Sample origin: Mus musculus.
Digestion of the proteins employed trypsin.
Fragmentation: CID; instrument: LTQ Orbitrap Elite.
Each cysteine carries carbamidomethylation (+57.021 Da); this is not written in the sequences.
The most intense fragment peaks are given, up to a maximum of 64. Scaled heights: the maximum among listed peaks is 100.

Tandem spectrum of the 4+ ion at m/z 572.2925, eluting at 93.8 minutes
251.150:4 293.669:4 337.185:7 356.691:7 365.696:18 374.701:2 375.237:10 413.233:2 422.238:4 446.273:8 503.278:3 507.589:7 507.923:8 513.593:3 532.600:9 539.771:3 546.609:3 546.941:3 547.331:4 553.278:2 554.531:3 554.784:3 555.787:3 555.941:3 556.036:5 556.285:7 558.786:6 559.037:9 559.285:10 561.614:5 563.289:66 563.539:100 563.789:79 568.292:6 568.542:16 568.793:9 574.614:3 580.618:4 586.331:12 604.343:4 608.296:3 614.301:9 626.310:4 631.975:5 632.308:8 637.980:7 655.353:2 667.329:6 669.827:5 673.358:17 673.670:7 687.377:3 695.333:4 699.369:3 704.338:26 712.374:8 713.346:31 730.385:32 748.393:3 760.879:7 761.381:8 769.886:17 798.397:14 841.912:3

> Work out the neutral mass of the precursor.
By the relation M = (m/z − 1.00728) × 4, M is 2285.141 Da.

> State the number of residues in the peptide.
21 amino acid residues.

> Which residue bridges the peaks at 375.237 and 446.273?
Measured gap 71.036 versus residue mass 71.037: a match to alanine (A).

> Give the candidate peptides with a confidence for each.
IHDLREQLMN(+0.98)SSLGSGTASLR
Conf.: fairly high, 95%

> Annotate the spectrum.
* 375.237 = y3
* 446.273 = y4
* 604.343 = y6
* 748.393 = y8
* 374.701 = y8^2
* 251.150 = b2
* 503.278 = b8^2
* 568.793 = b9^2
* 626.310 = b10^2
* 669.827 = b11^2
* 713.346 = b12^2
* 769.886 = b13^2
* 513.593 = b13^3
* 798.397 = b14^2
* 532.600 = b14^3
* 841.912 = b15^2
* 561.614 = b15^3
* 580.618 = b16^3
* 614.301 = b17^3
* 637.980 = b18^3
* 586.331 = y6-18
* 293.669 = y6-18^2
* 673.358 = y7-18
* 337.185 = y7-18^2
* 730.385 = y8-18
* 365.696 = y8-18^2
* 422.238 = y9-18^2
* 632.308 = y13-18^2
* 704.338 = b12-18^2
* 760.879 = b13-18^2
* 761.381 = b13-18^2+i